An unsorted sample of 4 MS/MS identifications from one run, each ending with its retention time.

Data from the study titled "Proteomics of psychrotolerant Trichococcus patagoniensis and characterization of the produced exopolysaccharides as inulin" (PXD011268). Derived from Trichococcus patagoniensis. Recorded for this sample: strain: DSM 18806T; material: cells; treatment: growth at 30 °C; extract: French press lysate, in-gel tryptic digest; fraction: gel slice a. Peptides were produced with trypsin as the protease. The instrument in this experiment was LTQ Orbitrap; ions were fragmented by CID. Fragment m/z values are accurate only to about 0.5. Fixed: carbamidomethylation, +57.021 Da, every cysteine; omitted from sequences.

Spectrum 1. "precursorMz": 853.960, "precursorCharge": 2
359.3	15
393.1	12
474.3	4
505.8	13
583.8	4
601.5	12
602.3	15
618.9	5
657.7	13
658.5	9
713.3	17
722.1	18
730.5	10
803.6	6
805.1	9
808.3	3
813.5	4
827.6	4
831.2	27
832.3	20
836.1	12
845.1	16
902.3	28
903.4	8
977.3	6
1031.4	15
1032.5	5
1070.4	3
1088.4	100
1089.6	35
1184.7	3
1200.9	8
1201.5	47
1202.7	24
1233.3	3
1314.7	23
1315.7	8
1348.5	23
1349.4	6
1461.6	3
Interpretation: TYQILGEATKQDLAR (confidence 99%)
Annotation:
- y3, 359.3
- b3, 393.1
- y4, 474.3
- y11^2, 601.5
- y5 or b5-NH3, 602.3
- y12^2, 657.7
- y6-NH3, 713.3
- y13^2, 722.1
- y6, 730.5
- y14^2, 803.6
- b7, 805.1
- y7-H2O, 813.5
- y7, 831.2
- precursor-H2O^2, 845.1
- y8, 902.3
- y8 13C, 903.4
- b9, 977.3
- y9, 1031.4
- y9 13C, 1032.5
- y10-H2O, 1070.4
- y10, 1088.4
- y10 13C, 1089.6
- y11-NH3, 1184.7
- y11, 1201.5
- y11 13C, 1202.7
- b11, 1233.3
- y12, 1314.7
- y12 13C, 1315.7
- b12, 1348.5
- b12 13C, 1349.4
- b13, 1461.6
RT (min): 27.2

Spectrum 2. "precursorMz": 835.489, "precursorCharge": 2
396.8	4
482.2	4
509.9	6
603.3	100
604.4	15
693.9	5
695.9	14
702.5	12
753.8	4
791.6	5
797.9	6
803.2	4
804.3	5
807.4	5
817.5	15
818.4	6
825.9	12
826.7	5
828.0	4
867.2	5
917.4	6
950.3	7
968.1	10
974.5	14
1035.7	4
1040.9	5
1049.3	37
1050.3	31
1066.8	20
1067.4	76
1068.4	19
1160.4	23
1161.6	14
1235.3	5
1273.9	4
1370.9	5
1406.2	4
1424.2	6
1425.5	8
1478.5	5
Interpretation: VLALLGEGNTVPFIAR (confidence 99%)
Annotation:
- a5, 482.2
- y5, 603.3
- y5 13C, 604.4
- y13^2, 693.9
- y6, 702.5
- y7, 803.2
- b9, 867.2
- y8, 917.4
- b10-H2O, 950.3
- b10, 968.1
- y9, 974.5
- b11-H2O, 1049.3
- b11-H2O 13C, 1050.3
- b11, 1067.4
- b11 13C, 1068.4
- y11, 1160.4
- y11 13C, 1161.6
RT (min): 46.3

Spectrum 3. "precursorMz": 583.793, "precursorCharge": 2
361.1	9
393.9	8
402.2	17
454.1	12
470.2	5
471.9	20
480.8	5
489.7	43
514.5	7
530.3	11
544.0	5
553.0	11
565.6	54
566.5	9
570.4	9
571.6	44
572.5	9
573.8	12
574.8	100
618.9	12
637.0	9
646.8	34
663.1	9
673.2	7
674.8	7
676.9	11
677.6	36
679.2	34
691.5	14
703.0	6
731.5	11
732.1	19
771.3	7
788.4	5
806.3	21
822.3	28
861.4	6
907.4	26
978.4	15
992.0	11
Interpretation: TSATEFQNIR (confidence 99%)
Annotation:
- b4, 361.1
- y3, 402.2
- y8-H2O^2, 480.8
- y8^2, 489.7
- y4, 530.3
- precursor-H2O^2, 574.8
- y5, 677.6
- y6-H2O, 788.4
- y6, 806.3
- b8-H2O, 861.4
- y7, 907.4
- y8, 978.4
RT (min): 20.9

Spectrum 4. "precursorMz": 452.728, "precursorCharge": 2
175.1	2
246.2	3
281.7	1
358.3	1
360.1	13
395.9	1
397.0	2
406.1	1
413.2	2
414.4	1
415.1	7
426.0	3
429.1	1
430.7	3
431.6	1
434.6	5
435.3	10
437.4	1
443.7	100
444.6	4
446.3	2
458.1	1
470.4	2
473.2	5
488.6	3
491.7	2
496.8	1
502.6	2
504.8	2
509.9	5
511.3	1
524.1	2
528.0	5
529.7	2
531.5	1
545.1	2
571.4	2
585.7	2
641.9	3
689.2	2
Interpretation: QSDTLNAR (confidence 98%)
Annotation:
- y3, 360.1
- b4-NH3, 415.1
- precursor-H2O^2, 443.7
- y4, 473.2
- b5, 545.1
RT (min): 9.4